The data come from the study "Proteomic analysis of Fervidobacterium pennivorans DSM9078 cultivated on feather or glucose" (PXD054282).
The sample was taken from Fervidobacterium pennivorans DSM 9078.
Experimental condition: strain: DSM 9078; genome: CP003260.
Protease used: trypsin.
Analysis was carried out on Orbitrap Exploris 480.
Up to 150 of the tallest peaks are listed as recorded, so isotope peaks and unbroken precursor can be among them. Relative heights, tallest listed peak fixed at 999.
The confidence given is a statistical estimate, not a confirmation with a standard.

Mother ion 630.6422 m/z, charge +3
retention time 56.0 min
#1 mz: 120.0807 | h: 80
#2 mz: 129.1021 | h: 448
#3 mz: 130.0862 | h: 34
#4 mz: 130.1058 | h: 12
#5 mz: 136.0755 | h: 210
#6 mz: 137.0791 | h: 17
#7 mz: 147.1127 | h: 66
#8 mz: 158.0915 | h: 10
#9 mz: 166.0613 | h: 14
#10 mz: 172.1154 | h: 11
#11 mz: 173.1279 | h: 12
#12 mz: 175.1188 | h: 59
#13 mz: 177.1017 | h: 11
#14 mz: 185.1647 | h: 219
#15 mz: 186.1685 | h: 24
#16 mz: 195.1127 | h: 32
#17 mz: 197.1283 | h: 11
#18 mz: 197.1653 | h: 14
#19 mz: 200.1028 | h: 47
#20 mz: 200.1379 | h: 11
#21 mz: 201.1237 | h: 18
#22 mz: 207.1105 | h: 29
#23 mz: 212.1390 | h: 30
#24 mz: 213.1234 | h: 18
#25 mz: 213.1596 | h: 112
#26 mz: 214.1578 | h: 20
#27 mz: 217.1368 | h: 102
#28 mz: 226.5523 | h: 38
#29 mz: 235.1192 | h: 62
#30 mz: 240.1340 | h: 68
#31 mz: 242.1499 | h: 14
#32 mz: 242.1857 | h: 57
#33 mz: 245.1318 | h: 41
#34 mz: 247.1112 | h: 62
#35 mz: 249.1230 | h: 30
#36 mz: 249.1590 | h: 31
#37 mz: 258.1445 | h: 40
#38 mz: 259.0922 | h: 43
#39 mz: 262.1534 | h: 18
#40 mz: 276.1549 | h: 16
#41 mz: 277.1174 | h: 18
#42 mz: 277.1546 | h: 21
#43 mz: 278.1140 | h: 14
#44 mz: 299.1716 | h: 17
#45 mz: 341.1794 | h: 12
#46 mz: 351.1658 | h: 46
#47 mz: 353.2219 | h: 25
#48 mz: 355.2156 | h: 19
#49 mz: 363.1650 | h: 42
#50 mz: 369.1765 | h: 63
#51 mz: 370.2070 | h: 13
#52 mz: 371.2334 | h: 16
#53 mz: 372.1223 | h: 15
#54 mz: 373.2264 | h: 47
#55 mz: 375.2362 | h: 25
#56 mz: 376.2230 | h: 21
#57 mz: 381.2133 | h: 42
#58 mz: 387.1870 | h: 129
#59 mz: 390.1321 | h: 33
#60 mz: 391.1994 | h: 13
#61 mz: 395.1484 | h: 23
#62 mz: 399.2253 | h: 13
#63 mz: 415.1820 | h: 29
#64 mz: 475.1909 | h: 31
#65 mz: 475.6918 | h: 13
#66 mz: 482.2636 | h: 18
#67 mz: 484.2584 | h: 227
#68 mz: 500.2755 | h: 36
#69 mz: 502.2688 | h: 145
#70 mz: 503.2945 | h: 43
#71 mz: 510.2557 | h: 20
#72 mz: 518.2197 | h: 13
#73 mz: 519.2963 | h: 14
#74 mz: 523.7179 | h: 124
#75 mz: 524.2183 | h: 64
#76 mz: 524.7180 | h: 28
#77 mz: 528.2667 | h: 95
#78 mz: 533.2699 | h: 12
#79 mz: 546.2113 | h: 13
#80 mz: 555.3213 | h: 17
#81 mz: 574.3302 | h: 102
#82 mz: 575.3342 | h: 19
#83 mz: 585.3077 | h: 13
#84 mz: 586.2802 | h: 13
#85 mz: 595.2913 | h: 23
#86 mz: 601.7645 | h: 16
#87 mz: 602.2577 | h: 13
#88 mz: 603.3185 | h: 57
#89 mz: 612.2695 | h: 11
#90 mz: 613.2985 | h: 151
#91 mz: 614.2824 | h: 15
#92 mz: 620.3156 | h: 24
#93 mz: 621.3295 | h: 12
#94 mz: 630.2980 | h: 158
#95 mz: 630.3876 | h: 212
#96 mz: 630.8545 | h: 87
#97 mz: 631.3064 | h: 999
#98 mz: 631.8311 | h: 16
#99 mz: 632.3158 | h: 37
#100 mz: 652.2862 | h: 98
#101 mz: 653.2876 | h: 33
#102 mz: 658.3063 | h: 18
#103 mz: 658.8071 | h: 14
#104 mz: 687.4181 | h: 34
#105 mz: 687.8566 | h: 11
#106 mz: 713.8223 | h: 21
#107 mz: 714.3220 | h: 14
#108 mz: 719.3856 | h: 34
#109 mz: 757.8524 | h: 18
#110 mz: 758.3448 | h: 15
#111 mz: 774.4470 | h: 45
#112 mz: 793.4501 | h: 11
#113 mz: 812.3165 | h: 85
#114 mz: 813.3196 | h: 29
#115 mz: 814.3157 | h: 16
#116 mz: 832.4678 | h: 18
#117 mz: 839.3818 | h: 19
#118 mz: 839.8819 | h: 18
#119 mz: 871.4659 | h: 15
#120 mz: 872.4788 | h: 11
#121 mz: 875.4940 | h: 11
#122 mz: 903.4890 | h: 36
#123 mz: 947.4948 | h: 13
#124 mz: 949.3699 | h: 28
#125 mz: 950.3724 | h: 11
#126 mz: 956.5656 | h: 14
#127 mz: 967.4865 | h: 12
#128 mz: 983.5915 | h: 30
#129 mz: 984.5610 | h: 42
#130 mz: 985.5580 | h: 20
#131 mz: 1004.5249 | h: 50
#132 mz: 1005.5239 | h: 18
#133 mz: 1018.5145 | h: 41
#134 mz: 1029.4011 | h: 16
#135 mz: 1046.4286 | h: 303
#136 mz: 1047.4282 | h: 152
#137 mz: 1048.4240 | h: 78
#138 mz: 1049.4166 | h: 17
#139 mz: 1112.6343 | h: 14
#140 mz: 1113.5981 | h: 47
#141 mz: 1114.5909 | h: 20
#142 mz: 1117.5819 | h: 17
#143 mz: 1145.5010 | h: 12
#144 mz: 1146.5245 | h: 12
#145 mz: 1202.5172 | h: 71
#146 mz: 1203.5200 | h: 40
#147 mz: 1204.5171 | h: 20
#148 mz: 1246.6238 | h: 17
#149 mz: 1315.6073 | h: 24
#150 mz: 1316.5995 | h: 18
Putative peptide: VLYAQIGVPHC[Carbamidomethyl]PYC[Carbamidomethyl]GR
Estimated confidence: 0.99
PTMs: carbamidomethylation on C11 and carbamidomethylation on C14; Protein's organism: Fervidobacterium pennivorans; Order not shown by the fragments: V1-L2, A4-Q5, P12-G15
Fragment annotation: y1 +R at 175.1188; y5 at 652.2862; y6 +C[Carbamidomethyl] at 812.3165; y7 +H at 949.3699; y7++ at 475.1909; y8 +P at 1046.4286; y8++ at 523.7179; y9 +V at 1145.5010; y10 +G at 1202.5172; y10++ at 601.7645; y11 +I at 1315.6073; y11++ at 658.3063; y13++ +AQ at 757.8524; y14++ +Y at 839.3818; b2 +VL at 213.1596; b3 +Y at 376.2230; y1-NH3 at 158.0915; y8-NH3 at 1029.4011; y12-NH3++ at 713.8223; a2 at 185.1647; int(QIG) at 299.1716; int(YAQ) at 363.1650; int(AQIG) at 370.2070; int(PHC[Carbamidomethyl]) at 395.1484; imm(Y) at 136.0755; imm(Y) 13C at 137.0791; a2 13C at 186.1685; y7++ 13C at 475.6918; y8++ 13C at 524.2183; y8++ 13C2 at 524.7180; y5 13C at 653.2876; y11++ 13C at 658.8071; y12-NH3++ 13C at 714.3220; y6 13C at 813.3196; y6 13C2 at 814.3157; y14++ 13C at 839.8819; y7 13C at 950.3724; y8 13C at 1047.4282; y8 13C2 at 1048.4240; y10 13C at 1203.5200; y10 13C2 at 1204.5171; y11 13C at 1316.5995